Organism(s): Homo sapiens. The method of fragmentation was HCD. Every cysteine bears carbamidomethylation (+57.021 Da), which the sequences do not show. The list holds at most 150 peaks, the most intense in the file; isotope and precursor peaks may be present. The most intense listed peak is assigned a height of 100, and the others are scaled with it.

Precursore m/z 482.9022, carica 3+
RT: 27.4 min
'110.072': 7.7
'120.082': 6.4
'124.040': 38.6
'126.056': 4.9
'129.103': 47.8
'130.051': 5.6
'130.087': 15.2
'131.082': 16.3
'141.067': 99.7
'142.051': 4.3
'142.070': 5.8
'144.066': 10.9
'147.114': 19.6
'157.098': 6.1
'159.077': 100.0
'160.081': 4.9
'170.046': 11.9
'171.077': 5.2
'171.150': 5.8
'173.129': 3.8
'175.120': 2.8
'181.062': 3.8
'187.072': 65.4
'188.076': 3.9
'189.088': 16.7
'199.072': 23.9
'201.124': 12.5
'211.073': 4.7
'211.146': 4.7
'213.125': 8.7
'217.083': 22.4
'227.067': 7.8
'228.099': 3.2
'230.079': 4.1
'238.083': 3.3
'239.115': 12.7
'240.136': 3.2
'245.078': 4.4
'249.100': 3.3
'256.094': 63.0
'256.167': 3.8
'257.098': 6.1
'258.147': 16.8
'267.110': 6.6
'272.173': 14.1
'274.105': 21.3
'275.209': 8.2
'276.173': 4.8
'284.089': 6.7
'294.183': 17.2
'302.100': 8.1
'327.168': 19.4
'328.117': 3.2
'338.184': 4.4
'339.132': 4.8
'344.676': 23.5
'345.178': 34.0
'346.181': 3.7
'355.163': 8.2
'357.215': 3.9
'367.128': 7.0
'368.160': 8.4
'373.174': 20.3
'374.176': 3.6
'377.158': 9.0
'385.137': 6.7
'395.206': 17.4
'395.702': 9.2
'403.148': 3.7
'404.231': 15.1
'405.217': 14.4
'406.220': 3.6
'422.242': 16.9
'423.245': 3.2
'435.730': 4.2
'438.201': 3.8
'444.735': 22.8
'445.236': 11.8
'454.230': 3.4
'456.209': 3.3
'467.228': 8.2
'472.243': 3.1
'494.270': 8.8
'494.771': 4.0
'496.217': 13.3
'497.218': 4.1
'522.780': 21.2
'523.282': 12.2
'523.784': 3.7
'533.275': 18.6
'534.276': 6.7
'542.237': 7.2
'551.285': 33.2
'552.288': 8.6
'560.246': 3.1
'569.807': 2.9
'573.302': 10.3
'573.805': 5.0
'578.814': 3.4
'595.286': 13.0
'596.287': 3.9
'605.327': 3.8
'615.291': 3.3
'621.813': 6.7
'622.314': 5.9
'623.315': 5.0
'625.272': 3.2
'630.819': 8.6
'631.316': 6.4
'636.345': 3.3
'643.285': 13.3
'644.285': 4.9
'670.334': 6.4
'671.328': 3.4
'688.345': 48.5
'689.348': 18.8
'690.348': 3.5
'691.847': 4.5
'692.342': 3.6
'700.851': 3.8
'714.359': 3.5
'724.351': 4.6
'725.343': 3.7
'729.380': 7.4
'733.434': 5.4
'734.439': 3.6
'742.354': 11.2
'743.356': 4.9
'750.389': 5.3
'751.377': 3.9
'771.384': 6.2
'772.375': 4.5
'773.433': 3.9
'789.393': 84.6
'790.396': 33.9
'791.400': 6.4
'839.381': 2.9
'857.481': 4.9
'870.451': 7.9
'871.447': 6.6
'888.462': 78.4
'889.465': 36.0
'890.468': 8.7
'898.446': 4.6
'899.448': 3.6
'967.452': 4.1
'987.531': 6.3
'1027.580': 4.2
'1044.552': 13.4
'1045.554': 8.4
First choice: GEDTGVVTHEQFK [99%]
Mods: none | Molecular formula: C62H95N17O23 | Backbone bonds with an ion: 11 of 12 | Protein match: Serine/threonine-protein kinase PAK 6 (PAK6, Q9NQU5) | Protein positions: 379-391 | Species: Homo sapiens
Peak annotations:
imm(H)	110.07
imm(F)	120.08
y1-18	129.10
y1-17	130.09
y1	147.11
internal-GV	157.10
a2	159.08
a2 M+1	160.08
internal-VT-28	173.13
b2	187.07
b2 M+1	188.08
internal-DT-28	189.09
internal-DT-18	199.07
internal-VT	201.12
internal-DT	217.08
internal-ED-18	227.07
internal-TH	239.12
internal-TGV-18	240.14
internal-ED	245.08
internal-HE-18	249.10
internal-GVV	256.17
internal-TGV	258.15
internal-HE	267.11
a3	274.11
y2-18	276.17
b3-18	284.09
y2	294.18
b3	302.10
internal-VTH	338.18
y5^2	344.68
internal-TGVV	357.22
internal-THE	368.16
internal-DTGV	373.17
internal-DTGV M+1	374.18
b4-18	385.14
b4	403.15
y3-18	404.23
y3-17	405.22
y3-17 M+1	406.22
y3	422.24
y3 M+1	423.25
y7-18^2	435.73
y7^2	444.74
y7^2 M+1	445.24
internal-VTHE	467.23
y8^2	494.27
y8^2 M+1	494.77
internal-THEQ	496.22
internal-THEQ M+1	497.22
y9^2	522.78
y9^2 M+1	523.28
y9^2 M+2	523.78
y4-18	533.28
y4-18 M+1	534.28
internal-HEQF	542.24
y4	551.29
y4 M+1	552.29
y10^2	573.30
y10^2 M+1	573.81
y11-18^2	621.81
y11-18^2 M+1	622.31
y11^2	630.82
y11^2 M+1	631.32
y5-18	670.33
y5	688.35
y5 M+1	689.35
y5 M+2	690.35
y6-18	771.38
y6	789.39
y6 M+1	790.40
y6 M+2	791.40
y7-18	870.45
y7-18 M+1	871.45
y7	888.46
y7 M+1	889.47
y7 M+2	890.47
y8	987.53
y9	1044.55
y9 M+1	1045.55